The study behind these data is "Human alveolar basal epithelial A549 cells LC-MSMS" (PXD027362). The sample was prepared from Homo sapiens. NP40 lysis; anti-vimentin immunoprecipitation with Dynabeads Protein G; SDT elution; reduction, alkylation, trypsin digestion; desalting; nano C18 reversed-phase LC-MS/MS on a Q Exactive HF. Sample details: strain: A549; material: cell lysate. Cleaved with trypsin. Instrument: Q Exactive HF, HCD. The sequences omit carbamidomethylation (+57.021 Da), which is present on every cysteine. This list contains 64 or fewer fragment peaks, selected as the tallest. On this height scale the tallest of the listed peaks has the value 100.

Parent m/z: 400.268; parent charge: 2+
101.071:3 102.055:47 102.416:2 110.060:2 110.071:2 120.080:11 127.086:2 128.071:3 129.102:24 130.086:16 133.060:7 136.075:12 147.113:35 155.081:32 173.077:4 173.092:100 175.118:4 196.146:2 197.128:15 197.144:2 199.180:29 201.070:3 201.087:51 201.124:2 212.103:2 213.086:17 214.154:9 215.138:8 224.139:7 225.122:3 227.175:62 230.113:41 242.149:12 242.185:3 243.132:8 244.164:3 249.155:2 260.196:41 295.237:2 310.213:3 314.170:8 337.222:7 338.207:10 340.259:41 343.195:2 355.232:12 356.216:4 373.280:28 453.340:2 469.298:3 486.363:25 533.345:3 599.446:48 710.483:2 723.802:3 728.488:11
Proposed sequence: AELILLK (outside chance, 20%); else AELLLLK (outside chance, 20%); else AELLILK (outside chance, 20%); else AEILLLK (outside chance, 20%)
I/L variants: identical fragment masses.
Measured neutral mass: 798.521 Da
Annotation for the first candidate: 147.113 y1, 260.196 y2, 373.280 y3, 486.363 y4, 599.446 y5, 728.488 y6, 201.087 b2, 314.170 b3, 129.102 y1-H2O, 130.086 y1-NH3, 242.185 y2-H2O, 710.483 y6-H2O, 173.092 a2, 199.180 internal LI-CO, 215.138 internal EL-CO, 225.122 internal EL-H2O, 227.175 internal LI, 243.132 internal EL, 338.207 internal ELI-H2O, 340.259 internal LIL, 356.216 internal ELI, 453.340 internal LILL, 469.298 internal ELIL, 102.055 imm. E